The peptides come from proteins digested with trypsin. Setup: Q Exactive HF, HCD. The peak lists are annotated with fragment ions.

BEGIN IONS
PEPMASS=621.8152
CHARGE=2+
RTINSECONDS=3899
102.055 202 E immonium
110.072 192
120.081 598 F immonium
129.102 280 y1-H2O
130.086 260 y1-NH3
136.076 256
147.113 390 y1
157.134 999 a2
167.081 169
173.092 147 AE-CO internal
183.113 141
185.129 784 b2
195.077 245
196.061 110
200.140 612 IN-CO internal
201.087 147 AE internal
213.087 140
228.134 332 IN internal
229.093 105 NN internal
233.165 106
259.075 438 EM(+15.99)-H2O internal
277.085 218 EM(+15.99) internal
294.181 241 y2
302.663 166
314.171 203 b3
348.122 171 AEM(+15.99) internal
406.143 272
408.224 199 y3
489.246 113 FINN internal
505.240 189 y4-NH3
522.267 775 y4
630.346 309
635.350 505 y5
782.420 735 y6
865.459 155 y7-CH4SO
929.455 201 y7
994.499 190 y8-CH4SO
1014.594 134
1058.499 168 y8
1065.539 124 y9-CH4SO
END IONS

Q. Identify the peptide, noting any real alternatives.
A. LAEM(+15.99)FINNFK
How sure: 99%
Also possible: -

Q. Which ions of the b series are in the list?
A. b2 and b3.

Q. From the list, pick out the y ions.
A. y1, y2, y3, y4, y5, y6, y7 and y8.

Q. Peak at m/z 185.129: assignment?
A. Ion: b2. m/z: 185.129. Corresponds to the first 2 residues (LA), charge 1+.

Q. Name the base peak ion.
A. m/z 157.134 represents a2, namely the first 2 residues (LA), charge 1+, minus CO.